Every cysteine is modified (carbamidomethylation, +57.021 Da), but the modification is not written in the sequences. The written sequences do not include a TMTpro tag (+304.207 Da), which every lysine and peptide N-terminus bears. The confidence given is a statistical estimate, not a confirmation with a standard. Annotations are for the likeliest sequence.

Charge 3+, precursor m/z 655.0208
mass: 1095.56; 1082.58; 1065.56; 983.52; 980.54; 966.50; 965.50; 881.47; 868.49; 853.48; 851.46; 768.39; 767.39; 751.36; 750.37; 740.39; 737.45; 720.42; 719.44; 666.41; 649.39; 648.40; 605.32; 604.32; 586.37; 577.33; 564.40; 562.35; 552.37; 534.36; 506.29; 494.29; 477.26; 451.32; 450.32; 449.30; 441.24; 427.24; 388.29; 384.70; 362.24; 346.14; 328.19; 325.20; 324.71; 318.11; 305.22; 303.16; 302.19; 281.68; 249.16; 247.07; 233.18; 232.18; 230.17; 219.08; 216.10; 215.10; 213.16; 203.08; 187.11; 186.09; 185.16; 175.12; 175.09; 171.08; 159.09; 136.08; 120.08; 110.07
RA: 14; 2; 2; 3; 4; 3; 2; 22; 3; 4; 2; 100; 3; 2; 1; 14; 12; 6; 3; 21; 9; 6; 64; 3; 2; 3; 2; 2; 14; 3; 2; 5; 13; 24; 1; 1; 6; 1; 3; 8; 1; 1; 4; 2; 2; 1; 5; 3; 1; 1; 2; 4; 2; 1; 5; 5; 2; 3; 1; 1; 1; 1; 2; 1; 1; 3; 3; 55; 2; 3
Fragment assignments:
451.32	y1
552.37	y2
666.41	y3
737.45	y4
868.49	y5
983.52	y6
1082.58	y7
362.24	b1
477.26	b2
605.32	b3
768.39	b4
881.47	b5
980.54	b6
1095.56	b7
534.36	y2-18
648.40	y3-18
649.39	y3-17
324.71	y3-18(2+)
325.20	y3-17(2+)
719.44	y4-18
720.42	y4-17
851.46	y5-17
965.50	y6-18
966.50	y6-17
1065.56	y7-17
750.37	b4-18
751.36	b4-17
577.33	a3
740.39	a4
853.48	a5
175.09	internal MA-28
185.16	internal IV-28
186.09	internal AN
187.11	internal VD-28
203.08	internal MA
213.16	internal IV
215.10	internal VD
216.10	internal NT
219.08	internal DM-28
247.07	internal DM
318.11	internal DMA
328.19	internal IVD
346.14	internal VDM
136.08	Imm-Y
305.22	intact tag
Interpretation: GDQYIVDMANTK
Posterior probability: 99%
Mods: only the fixed ones
Monoisotopic mass: 1962.0378 Da
Matched intensity: 87%
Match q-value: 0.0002
Protein's organism: Homo sapiens
Observed mass: 1962.041 Da
Residues the ladder does not order: none

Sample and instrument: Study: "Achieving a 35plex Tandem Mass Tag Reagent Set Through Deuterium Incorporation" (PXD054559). Sampled organism(s): Homo sapiens. The digest was prepared with trypsin. Ions fragmented via HCD.